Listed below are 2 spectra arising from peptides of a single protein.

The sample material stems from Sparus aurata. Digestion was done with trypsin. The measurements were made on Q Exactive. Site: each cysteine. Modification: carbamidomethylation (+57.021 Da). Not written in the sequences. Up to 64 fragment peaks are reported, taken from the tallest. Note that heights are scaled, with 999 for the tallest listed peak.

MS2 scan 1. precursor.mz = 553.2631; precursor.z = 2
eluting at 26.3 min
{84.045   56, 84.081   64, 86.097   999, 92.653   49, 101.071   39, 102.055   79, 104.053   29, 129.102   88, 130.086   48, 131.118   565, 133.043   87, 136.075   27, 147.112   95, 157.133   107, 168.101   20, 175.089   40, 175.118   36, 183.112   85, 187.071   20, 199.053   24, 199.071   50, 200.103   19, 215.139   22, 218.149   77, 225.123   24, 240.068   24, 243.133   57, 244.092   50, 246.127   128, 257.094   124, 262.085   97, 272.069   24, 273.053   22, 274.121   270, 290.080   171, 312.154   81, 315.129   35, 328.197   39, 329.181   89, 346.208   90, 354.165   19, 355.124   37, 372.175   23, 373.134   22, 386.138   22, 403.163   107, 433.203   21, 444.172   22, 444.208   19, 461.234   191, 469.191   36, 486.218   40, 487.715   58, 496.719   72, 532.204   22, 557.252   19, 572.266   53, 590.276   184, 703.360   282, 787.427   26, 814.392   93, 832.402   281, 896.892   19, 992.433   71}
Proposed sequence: LCELEDQAK 99%
Peaks accounted for: {"147.112": "y1+", "218.149": "y2+", "346.208": "y3+", "461.234": "y4+", "590.276": "y5+", "703.360": "y6+", "832.402": "y7+", "992.433": "y8+", "496.719": "y8++", "274.121": "b2+", "403.163": "b3+", "129.102": "y1-H2O+", "130.086": "y1-NH3+", "328.197": "y3-H2O+", "329.181": "y3-NH3+", "444.208": "y4-NH3+", "572.266": "y5-H2O+", "814.392": "y7-H2O+", "487.715": "y8-H2O++", "246.127": "a2+", "200.103": "internal QA", "215.139": "internal EL-CO", "225.123": "internal EL-H2O", "243.133": "internal EL", "244.092": "internal DQ", "262.085": "internal CE-CO", "272.069": "internal CE-H2O", "290.080": "internal CE", "315.129": "internal DQA", "354.165": "internal ELE-H2O", "355.124": "internal EDQ-H2O", "372.175": "internal ELE", "373.134": "internal EDQ", "444.172": "internal EDQA", "486.218": "internal LEDQ", "532.204": "internal CELE", "84.045": "immonium E-H2O", "84.081": "immonium K-NH3", "86.097": "immonium L/I", "101.071": "immonium Q", "102.055": "immonium E", "133.043": "immonium C(cam)"}

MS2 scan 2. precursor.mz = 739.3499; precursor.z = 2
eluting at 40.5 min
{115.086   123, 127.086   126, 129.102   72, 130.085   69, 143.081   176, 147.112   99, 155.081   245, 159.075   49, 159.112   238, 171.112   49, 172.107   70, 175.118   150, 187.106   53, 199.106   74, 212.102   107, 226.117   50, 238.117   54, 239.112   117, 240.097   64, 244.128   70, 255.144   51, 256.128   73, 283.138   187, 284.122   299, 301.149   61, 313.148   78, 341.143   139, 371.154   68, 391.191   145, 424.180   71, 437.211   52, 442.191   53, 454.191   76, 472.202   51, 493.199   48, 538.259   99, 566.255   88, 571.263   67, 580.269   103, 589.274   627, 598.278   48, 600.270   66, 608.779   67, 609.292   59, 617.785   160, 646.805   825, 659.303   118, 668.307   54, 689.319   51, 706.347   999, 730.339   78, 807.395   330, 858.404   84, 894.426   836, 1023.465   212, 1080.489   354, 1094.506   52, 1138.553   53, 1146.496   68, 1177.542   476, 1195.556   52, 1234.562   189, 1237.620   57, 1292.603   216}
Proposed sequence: AATGPGESTPAFSER 99%
Peaks accounted for: {"175.118": "y1+", "391.191": "y3+", "538.259": "y4+", "609.292": "y5+", "706.347": "y6+", "807.395": "y7+", "894.426": "y8+", "1023.465": "y9+", "1080.489": "y10+", "1177.542": "y11+", "589.274": "y11++", "1234.562": "y12+", "617.785": "y12++", "668.307": "y13++", "143.081": "b2+", "244.128": "b3+", "301.149": "b4+", "689.319": "y6-NH3+", "580.269": "y11-H2O++", "608.779": "y12-H2O++", "659.303": "y13-H2O++", "226.117": "b3-H2O+", "283.138": "b4-H2O+", "437.211": "b6-H2O+", "566.255": "b7-H2O+", "115.086": "a2+", "730.339": "p-H2O++", "127.086": "internal GP-CO", "155.081": "internal GP", "159.075": "internal TG", "171.112": "internal TP-CO", "199.106": "internal TP", "212.102": "internal GPG", "238.117": "internal TGP-H2O", "256.128": "internal TGP", "284.122": "internal PGE", "313.148": "internal TGPG", "341.143": "internal GPGE", "371.154": "internal PGES", "472.202": "internal PGEST"}

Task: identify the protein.
Staphylococcal nuclease domain-containing protein (SND1, A0A671Z3A8).

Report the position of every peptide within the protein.
LCELEDQAK (149-157), AATGPGESTPAFSER (425-439).

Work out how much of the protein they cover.
Residues covered: 24; residues in the protein: 911; coverage: 3%.